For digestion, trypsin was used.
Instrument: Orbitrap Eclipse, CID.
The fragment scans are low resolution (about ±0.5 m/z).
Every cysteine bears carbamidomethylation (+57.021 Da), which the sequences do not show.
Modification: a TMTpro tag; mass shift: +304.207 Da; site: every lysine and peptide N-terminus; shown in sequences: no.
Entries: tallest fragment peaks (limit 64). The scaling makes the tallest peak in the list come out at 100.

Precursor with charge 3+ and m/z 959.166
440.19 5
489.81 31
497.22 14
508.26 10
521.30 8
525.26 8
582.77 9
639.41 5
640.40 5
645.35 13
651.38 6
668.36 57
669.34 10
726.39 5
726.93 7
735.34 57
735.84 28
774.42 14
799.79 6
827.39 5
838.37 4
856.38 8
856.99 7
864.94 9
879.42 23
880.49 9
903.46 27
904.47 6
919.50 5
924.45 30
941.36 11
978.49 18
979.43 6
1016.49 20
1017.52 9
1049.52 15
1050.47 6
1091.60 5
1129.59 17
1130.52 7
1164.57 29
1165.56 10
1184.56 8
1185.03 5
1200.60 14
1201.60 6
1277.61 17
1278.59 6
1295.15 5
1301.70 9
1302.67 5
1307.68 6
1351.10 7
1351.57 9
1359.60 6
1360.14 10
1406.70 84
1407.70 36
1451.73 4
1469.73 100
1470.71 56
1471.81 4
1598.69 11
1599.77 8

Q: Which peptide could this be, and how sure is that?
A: SEFPNVADLEPATALLEEHGYLR, probability 99%

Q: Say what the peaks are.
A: {"b6++": 489.81, "y4": 508.26, "b2": 521.30, "b8++": 582.77, "y5": 645.35, "y11++": 651.38, "b3": 668.36, "b3 isotope": 669.34, "y13-H2O++": 726.39, "y13++": 735.34, "y6": 774.42, "y14++": 799.79, "b13++": 838.37, "y15++": 856.38, "b14-H2O++": 864.94, "b5": 879.42, "b5 isotope": 880.49, "y7": 903.46, "y7 isotope": 904.47, "b6": 978.49, "b6 isotope": 979.43, "y8": 1016.49, "y8 isotope": 1017.52, "b7": 1049.52, "b7 isotope": 1050.47, "y9": 1129.59, "y9 isotope": 1130.52, "b8": 1164.57, "b8 isotope": 1165.56, "b19++": 1184.56, "y10": 1200.60, "y10 isotope": 1201.60, "b9": 1277.61, "b9 isotope": 1278.59, "y11": 1301.70, "y11 isotope": 1302.67, "b22++": 1351.57, "b10": 1406.70, "b10 isotope": 1407.70, "y13-H2O": 1451.73, "y13": 1469.73, "y13 isotope": 1470.71, "y14": 1598.69, "y14 isotope": 1599.77}

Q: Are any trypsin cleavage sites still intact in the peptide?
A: Missed cleavages: none.

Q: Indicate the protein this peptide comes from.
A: DNA primase, phage-associated (KY5_2582, A0A291Q741), residues 464 to 486.

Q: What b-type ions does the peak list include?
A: b2, b3, b5, b6, b7, b8, b9, b10, b13, b19 and b22.

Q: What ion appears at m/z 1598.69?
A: Assignment for m/z 1598.69: y14, i.e. the last 14 residues (EPATALLEEHGYLR), charge 1+.